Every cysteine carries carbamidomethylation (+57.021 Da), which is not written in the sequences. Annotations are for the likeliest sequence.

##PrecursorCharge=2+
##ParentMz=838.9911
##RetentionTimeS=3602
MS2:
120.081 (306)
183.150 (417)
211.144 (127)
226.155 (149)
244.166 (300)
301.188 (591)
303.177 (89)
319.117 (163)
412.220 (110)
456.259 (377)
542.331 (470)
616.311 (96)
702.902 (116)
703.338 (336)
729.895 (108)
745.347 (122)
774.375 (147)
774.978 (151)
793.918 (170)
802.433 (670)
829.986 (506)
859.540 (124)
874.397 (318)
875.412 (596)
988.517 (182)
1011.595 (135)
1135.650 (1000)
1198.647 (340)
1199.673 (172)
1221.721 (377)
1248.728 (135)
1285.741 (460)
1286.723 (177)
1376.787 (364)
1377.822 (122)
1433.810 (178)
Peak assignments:
  244.166 y2 +PK
  301.188 y3 +G
  542.331 y5 +LQ
  1011.595 y10
  1221.721 y12 +PI
  1377.822 y13 +R
  456.259 b4
  1135.650 b11
  1248.728 b12 +L
  1376.787 b13 +Q
  1433.810 b14 +G
  226.155 y2-18
  412.220 y4-17
  829.986 p-18^2
  183.150 int PI-28
  211.144 int PI
Suggested sequence: ELGRPIGILADLQGPK
Conf.: fairly high, 90%
Modifications: none | Elemental formula: C75H129N21O22 | Mass error: +3.3 ppm | Backbone bonds with an ion: 7 of 15 | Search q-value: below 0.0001 | Protein match: Pyruvate kinase (pyk, Q57BD3) | Position in protein: 59-74 | Organism: Brucella abortus | Measured neutral mass: 1675.968 Da

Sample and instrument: The sample material stems from Brucella abortus. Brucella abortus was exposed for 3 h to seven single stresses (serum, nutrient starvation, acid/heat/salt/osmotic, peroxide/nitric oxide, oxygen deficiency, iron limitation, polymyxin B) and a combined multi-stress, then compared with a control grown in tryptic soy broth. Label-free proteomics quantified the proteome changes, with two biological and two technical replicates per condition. Peptides were generated by digestion with trypsin. The data come from Q Exactive.